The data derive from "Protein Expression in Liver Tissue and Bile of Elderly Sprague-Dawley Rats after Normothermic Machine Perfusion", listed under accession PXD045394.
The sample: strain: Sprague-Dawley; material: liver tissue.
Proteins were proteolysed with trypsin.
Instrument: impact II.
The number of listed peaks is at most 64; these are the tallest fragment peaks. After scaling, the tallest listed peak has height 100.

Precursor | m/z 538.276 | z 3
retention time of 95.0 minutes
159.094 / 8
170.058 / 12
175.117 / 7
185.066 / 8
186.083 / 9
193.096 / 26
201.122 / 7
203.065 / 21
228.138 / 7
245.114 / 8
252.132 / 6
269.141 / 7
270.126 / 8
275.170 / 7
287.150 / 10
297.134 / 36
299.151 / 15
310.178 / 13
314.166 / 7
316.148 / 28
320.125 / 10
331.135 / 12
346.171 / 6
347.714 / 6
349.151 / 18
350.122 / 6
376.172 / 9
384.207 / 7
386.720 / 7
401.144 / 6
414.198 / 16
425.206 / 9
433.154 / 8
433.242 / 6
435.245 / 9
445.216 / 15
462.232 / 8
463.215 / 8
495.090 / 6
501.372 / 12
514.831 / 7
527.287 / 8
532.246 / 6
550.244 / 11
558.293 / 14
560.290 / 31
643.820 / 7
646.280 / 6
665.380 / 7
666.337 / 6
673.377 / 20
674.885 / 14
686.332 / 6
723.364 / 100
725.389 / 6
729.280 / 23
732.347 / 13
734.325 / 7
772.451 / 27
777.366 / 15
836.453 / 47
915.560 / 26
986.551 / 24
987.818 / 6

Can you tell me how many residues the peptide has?
The peptide has 14 residues.

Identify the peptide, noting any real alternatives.
DSIFSNLIGQLDYK
P(correct): 0.99

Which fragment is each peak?
b2 at 203.065 | y2 at 310.178 | b3 at 316.148 | FSN internal at 349.151 | GQLD internal at 414.198 | y3 at 425.206 | b4-H2O at 445.216 | IFSN internal at 462.232 | b4 at 463.215 | b5-H2O at 532.246 | b5 at 550.244 | b6-H2O at 646.280 | y5 at 666.337 | y6 at 723.364 | b7 at 777.366 | y7 at 836.453

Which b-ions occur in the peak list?
b2, b3, b4, b5 and b7.

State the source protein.
Trifunctional enzyme subunit alpha, mitochondrial (Hadha, Q64428), residues 423 to 436.